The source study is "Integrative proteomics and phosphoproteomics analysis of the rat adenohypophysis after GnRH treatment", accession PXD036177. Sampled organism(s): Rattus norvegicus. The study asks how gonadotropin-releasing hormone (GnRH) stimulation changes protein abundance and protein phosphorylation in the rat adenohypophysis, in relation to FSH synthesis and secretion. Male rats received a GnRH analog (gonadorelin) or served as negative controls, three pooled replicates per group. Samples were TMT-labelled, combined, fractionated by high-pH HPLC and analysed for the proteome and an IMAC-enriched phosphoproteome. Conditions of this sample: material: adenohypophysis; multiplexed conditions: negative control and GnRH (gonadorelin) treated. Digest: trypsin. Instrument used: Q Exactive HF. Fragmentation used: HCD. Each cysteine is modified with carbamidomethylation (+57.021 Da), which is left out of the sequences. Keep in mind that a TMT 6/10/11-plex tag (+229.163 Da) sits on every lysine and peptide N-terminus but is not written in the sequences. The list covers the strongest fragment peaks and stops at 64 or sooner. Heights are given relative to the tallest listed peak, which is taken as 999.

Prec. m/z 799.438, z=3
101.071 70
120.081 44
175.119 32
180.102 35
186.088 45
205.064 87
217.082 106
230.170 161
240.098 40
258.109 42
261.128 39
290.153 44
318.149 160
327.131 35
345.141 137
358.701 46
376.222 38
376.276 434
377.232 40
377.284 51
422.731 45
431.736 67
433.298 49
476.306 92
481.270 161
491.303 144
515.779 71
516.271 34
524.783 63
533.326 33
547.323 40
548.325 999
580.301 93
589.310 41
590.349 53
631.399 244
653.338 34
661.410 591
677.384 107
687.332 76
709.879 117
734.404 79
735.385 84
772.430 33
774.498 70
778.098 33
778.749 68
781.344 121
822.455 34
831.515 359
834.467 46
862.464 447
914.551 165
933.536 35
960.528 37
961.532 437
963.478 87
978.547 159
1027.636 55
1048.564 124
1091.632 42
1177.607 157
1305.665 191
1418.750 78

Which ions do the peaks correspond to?
376.276 (y1), 491.303 (y2), 548.325 (y3), 661.410 (y4), 774.498 (y5), 831.515 (y6), 978.547 (y7), 1091.632 (y8), 476.306 (b2), 533.326 (b3), 590.349 (b4), 677.384 (b5), 734.404 (b6), 862.464 (b7), 961.532 (b8), 1048.564 (b9), 1177.607 (b10), 1305.665 (b11), 1418.750 (b12), 914.551 (y7-64), 481.270 (y7-17^2), 1027.636 (y8-64), 709.879 (y11-17^2), 834.467 (a7), 933.536 (a8), 778.098 (precursor-64^3), 186.088 (internal GQ), 205.064 (internal M(ox)G), 217.082 (internal SE), 240.098 (internal EQ-18), 258.109 (internal EQ), 261.128 (internal IM(ox)), 318.149 (internal IM(ox)G), 327.131 (internal SEQ-18), 345.141 (internal SEQ), 101.071 (Q immonium), 120.081 (F immonium), 230.170 (whole tag)

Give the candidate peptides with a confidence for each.
1. FVGGSGQVSEQIM(ox)GLLGDK (99%)

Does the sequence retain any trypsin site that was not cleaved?
None present.